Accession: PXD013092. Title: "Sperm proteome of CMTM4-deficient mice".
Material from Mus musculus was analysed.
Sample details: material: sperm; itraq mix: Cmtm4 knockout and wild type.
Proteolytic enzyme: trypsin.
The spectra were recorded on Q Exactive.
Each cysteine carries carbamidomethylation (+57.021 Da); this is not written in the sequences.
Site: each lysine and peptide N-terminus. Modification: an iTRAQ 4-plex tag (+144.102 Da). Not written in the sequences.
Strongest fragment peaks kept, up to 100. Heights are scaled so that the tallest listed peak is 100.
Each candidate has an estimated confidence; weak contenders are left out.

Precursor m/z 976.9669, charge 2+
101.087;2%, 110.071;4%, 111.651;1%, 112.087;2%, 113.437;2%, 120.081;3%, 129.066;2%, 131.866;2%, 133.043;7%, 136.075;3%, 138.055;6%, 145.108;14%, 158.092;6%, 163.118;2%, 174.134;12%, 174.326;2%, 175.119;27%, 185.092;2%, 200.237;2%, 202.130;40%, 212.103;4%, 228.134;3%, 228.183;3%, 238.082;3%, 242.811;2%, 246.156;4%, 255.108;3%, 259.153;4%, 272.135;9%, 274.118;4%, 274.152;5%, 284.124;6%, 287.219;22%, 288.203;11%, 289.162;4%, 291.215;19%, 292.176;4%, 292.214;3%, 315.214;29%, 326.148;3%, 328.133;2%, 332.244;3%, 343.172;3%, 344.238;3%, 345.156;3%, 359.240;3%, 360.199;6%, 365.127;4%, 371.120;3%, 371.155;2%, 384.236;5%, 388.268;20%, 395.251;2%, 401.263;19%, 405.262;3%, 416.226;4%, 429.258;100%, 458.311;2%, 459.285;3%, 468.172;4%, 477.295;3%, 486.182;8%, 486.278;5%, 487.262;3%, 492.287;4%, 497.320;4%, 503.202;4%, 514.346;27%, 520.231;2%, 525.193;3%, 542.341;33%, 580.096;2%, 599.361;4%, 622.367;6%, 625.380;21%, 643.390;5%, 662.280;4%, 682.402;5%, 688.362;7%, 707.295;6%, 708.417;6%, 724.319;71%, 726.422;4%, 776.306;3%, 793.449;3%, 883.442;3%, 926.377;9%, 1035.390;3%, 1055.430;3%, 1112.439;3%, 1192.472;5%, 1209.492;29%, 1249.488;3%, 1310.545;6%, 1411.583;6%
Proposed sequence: GLNLTTPGESDGFCANR
Estimated confidence: very high
Modifications: only the fixed ones; Theoretical neutral mass: 1951.9180 Da; Precursor mass error: +0.7 ppm; Explained intensity: 71%; Cleavages seen: 14 of 16; Protein: Coronin-7 (Coro7, Q9D2V7); Location: 489-505; Taxon: Mus musculus
Identified fragments: 429.258 b3, 724.319 y6, 202.130 b1, 542.341 b4, 1209.492 y11, 315.214 b2, 175.119 y1, 514.346 a4, 287.219 a2, 625.380 b5-H2O, 401.263 a3, 145.108 cleaved tag, 174.134 a1, 926.377 y8, 272.135 y2-NH3, 486.182 int. PGESD, 133.043 imm. C(cam), 360.199 y3, 1411.583 y13, 284.124 int. PGE, 158.092 y1-NH3, 707.295 y6-NH3, 1310.545 y12, 1192.472 y11-NH3, 643.390 b5, 365.127 int. GFC, 503.202 y4-NH3, 289.162 y2, 726.422 b6-H2O, 1112.439 y10, 120.081 imm. F, 1055.430 y9, 343.172 y3-NH3, 228.134 int. LN, 520.231 y4, 371.155 int. PGES, 112.087 imm. R-NH3